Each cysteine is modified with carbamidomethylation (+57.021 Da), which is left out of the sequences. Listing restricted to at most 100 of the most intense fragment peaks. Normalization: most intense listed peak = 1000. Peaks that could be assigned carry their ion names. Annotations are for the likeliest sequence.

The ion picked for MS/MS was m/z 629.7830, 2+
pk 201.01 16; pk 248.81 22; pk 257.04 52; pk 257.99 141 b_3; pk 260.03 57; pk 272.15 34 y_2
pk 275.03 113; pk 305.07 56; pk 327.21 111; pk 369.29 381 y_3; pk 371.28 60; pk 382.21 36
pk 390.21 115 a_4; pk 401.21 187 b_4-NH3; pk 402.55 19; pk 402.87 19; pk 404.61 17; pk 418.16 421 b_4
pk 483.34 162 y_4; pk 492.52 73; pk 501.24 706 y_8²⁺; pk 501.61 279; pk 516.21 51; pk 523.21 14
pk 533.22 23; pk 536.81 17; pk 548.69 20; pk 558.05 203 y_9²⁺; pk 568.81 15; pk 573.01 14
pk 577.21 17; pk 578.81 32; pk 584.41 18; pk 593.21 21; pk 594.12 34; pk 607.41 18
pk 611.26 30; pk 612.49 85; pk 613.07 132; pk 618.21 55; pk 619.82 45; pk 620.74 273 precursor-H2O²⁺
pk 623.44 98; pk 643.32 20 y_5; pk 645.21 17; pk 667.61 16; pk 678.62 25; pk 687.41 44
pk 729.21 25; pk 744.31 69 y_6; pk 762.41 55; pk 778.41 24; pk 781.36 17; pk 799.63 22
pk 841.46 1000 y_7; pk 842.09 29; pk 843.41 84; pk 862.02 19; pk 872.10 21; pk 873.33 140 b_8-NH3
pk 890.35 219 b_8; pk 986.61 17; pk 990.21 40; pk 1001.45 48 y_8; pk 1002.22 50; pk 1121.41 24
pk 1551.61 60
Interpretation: SGLCPTCNPPR
Confidence: confident, 99%
Molecular formula: C50H83N17O17S2
Calculated mass: 1257.5594 Da
Intensity explained: 65%
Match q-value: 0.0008
Source protein: DUF5666 domain-containing protein (dnm_004990, A0A975BFF6)
Protein's organism: Desulfonema magnum
Measured neutral mass: 1257.551 Da

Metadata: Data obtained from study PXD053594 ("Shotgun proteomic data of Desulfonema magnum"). This sample is of Desulfonema magnum str. Montpellier origin. Sample details: material: cells; medium: butyrate; extract: whole-cell lysate, in-solution tryptic digest (shotgun). Proteins were subjected to digestion with trypsin. Recorded on Bruker Daltonics amaZon series. Fragments were measured at unit resolution, so match them within 0.5 m/z.